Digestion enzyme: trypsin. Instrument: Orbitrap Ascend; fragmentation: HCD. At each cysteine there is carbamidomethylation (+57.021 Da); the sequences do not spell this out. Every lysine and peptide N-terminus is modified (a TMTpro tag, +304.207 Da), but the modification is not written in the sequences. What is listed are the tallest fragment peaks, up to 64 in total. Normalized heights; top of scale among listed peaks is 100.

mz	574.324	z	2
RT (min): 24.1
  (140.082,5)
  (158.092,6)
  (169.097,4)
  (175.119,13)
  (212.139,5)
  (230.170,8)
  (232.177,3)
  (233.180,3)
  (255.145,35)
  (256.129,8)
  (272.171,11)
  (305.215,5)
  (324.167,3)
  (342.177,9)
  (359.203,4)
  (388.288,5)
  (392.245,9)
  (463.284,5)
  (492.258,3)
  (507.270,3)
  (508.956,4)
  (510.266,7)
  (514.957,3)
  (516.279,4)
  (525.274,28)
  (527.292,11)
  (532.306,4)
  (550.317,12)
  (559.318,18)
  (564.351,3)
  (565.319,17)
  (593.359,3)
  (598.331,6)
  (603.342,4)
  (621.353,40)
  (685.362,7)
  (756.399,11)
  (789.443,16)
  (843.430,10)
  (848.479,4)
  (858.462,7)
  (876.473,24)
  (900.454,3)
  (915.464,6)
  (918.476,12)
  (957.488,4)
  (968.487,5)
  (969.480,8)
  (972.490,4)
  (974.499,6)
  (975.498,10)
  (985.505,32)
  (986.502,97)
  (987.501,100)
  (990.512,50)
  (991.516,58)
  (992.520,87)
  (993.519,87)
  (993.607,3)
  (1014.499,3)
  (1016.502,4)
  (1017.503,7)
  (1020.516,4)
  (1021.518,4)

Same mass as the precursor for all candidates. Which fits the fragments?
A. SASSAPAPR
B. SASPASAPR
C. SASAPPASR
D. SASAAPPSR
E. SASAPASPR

SASAPASPR, listed as E. Matched b and y ions: 9 for A, 9 for B, 9 for C, 11 for D and 13 for E.

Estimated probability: 0.99
Peak labels: 158.092 (y1-NH3) | 175.119 (y1) | 255.145 (y2-NH3) | 256.129 (int(SAP)) | 272.171 (y2) | 305.215 (whole tag) | 342.177 (y3-NH3) | 359.203 (y3) | 392.245 (b1) | 463.284 (b2) | 510.266 (y5-NH3) | 527.292 (y5) | 532.306 (b3-H2O) | 550.317 (b3) | 565.319 (precursor-H2O++) | 593.359 (a4) | 598.331 (y6) | 603.342 (b4-H2O) | 621.353 (b4) | 685.362 (y7) | 756.399 (y8) | 789.443 (b6) | 848.479 (a7) | 858.462 (b7-H2O) | 876.473 (b7)